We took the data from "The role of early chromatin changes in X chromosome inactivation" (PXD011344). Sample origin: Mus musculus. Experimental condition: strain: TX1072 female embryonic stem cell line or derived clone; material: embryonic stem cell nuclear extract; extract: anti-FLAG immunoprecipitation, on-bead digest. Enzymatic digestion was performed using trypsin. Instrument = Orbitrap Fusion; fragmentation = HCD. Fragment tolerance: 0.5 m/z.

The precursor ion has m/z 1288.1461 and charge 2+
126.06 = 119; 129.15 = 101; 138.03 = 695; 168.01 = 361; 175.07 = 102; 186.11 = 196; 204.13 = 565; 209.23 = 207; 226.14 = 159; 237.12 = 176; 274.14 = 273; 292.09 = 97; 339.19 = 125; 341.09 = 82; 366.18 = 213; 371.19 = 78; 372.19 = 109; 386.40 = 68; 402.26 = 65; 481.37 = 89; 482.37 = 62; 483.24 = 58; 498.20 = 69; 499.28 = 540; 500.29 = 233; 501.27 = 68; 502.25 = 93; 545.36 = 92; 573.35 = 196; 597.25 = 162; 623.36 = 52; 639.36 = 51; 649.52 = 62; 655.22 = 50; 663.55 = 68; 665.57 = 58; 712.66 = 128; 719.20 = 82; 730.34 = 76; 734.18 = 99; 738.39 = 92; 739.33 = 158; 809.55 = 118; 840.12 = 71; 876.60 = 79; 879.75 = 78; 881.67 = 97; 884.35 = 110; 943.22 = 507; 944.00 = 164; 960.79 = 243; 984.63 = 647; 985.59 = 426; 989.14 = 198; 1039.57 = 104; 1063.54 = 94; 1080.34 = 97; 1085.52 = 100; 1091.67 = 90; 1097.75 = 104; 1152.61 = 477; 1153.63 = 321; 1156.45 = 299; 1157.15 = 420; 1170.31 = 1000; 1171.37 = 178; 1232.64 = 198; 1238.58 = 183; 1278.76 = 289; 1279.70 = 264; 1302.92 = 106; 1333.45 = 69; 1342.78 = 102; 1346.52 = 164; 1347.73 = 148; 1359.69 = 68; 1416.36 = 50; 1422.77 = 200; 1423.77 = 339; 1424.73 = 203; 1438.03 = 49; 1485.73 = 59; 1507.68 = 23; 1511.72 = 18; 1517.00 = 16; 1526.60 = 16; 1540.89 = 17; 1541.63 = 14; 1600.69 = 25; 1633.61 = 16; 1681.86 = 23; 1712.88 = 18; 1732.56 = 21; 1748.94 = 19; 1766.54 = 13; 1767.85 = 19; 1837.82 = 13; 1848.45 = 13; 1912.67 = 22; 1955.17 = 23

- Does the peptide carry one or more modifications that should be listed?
  Nope.

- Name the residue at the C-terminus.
  Lysine, i.e. K.

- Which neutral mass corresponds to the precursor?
  Subtract 1.00728 from the m/z and multiply the result by 2: 2574.278 Da.

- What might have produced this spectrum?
  1. HVPQLYAPELMQEYHAAPQPQK 98%

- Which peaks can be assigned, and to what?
  129.15 -> y1-H2O+, 209.23 -> a2+, 237.12 -> b2+, 372.19 -> y3+, 597.25 -> y5+, 738.39 -> b6+, 739.33 -> y7+, 809.55 -> b7+, 876.60 -> y8+, 884.35 -> y15++, 1039.57 -> y9+, 1170.31 -> y20++, 1681.86 -> b14-H2O+

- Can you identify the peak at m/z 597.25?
  Identity of m/z 597.25: y5+ - the last 5 residues (PQPQK), charge 1+.

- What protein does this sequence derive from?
  Unconventional myosin-XIX (Myo19, Q5SV80), residues 80 to 101.